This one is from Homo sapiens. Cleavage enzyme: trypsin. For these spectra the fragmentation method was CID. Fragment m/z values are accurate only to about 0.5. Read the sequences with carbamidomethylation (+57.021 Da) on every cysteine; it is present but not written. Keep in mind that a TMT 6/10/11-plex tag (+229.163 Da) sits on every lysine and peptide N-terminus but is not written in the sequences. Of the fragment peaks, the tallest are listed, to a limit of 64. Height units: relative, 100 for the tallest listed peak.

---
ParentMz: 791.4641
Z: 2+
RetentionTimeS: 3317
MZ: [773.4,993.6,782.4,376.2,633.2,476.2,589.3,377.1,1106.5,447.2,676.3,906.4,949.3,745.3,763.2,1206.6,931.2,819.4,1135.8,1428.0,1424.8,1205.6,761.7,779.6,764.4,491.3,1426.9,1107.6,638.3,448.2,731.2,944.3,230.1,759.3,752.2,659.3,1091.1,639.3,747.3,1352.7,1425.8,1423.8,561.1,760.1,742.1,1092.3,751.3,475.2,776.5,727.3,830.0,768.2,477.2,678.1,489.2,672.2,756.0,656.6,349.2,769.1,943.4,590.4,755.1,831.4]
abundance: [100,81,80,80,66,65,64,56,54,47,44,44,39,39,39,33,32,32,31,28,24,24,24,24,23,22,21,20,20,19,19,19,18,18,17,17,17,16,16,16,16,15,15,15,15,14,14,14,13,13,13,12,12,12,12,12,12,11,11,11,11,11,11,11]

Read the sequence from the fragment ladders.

The neutral mass is 1580.914 Da for the 2+ precursor at m/z 791.4641.

From a start of water plus a proton (19.018), the y ions read from the C-terminal end:
y1 376.2: +357.2 = K(+229.16)
y2 447.2: +71.0 = A
y3 633.2: +186.0 = W
y4 819.4: +186.2 = W
y5 906.4: +87.0 = S
y6 993.6: +87.2 = S
y7 1106.5: +112.9 = L/I
y8 1205.6: +99.1 = V
Mass difference, last y ion to MH+: 376.3 = F with the terminal +229.16

b ions in order from the N-terminus, measured from a proton (1.007):
b2 476.2: +475.2 = tentatively D + M, or F + V, or M(+15.99) + V, after taking off the terminal +229.16, order unknown
b3 589.3: +113.1 = L/I
b4 676.3: +87.0 = S
b5 763.2: +86.9 = S
b6 949.3: +186.1 = W
b8 1206.6: +257.3 = tentatively A + W, or C(+57.02) + P, or E + Q, or R + T, order unknown
Going from the last b ion to the whole peptide (MH+ minus water): 357.3 = K(+229.16)

Peptide: FVLSSWWAK | calculated mass: 1580.912 Da. Note that the steps do not separate L from I.

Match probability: 99%
Labelled peaks: a_1 at 349.2, y_1 at 376.2, y_2 at 447.2, b_2 at 476.2, b_2 M+1 at 477.2, b_3 at 589.3, b_3 M+1 at 590.4, y_3 at 633.2, b_4 at 676.3, b_5-H2O at 745.3, b_5 at 763.2, p-H2O^2 at 782.4, y_4 at 819.4, y_5 at 906.4, b_6 at 949.3, y_6 at 993.6, y_7 at 1106.5, y_7 M+1 at 1107.6, y_8 at 1205.6, b_8 at 1206.6